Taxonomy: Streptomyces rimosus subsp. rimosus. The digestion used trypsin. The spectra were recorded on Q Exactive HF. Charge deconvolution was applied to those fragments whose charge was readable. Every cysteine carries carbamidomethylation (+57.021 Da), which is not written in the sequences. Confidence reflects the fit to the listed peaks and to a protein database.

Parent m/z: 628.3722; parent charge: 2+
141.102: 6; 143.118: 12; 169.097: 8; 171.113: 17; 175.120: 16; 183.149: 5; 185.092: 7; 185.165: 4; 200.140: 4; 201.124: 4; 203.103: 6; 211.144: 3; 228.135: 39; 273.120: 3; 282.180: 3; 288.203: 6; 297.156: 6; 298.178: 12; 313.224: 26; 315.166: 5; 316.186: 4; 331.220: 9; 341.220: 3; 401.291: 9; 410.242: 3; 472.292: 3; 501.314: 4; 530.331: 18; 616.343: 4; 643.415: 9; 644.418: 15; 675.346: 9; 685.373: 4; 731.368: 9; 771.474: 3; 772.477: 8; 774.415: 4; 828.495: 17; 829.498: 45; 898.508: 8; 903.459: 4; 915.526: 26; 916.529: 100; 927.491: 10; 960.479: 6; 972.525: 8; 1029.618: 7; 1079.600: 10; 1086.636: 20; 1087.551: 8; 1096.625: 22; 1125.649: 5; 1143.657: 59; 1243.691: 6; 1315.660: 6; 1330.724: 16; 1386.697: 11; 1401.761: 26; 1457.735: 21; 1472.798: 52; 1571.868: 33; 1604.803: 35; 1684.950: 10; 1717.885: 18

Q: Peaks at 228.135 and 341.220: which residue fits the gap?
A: Difference 113.085, in line with leucine or isoleucine (L/I) (residue mass 113.084).

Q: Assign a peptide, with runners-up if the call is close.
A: IGGLSGQIELIR
Reliability: 0.99
Not ruled out: none close

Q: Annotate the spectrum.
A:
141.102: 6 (unknown); 143.118: 12 (a2); 169.097: 8 (unknown); 171.113: 17 (b2); 175.120: 16 (y1); 183.149: 5 (unknown); 185.092: 7 (unknown); 185.165: 4 (unknown); 200.140: 4 (a3); 201.124: 4 (unknown); 203.103: 6 (unknown); 211.144: 3 (unknown); 228.135: 39 (b3); 273.120: 3 (int. SGQ); 282.180: 3 (unknown); 288.203: 6 (y2); 297.156: 6 (unknown); 298.178: 12 (unknown); 313.224: 26 (a4); 315.166: 5 (int. GGLS); 316.186: 4 (unknown); 331.220: 9 (unknown); 341.220: 3 (b4); 401.291: 9 (y3); 410.242: 3 (b5-H2O); 472.292: 3 (unknown); 501.314: 4 (unknown); 530.331: 18 (y4); 616.343: 4 (unknown); 643.415: 9 (y5); 644.418: 15 (unknown); 675.346: 9 (unknown); 685.373: 4 (unknown); 731.368: 9 (unknown); 771.474: 3 (y6); 772.477: 8 (unknown); 774.415: 4 (unknown); 828.495: 17 (y7); 829.498: 45 (unknown); 898.508: 8 (y8-NH3); 903.459: 4 (unknown); 915.526: 26 (y8); 916.529: 100 (unknown); 927.491: 10 (unknown); 960.479: 6 (unknown); 972.525: 8 (unknown); 1029.618: 7 (unknown); 1079.600: 10 (unknown); 1086.636: 20 (unknown); 1087.551: 8 (unknown); 1096.625: 22 (unknown); 1125.649: 5 (unknown); 1143.657: 59 (unknown); 1243.691: 6 (unknown); 1315.660: 6 (unknown); 1330.724: 16 (unknown); 1386.697: 11 (unknown); 1401.761: 26 (unknown); 1457.735: 21 (unknown); 1472.798: 52 (unknown); 1571.868: 33 (unknown); 1604.803: 35 (unknown); 1684.950: 10 (unknown); 1717.885: 18 (unknown)

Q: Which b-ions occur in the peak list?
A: b2, b3 and b4.

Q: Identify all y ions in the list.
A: y1, y2, y3, y4, y5, y6, y7 and y8.

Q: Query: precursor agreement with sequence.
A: Theory gives m/z 628.3721; the error is then +0.2 ppm.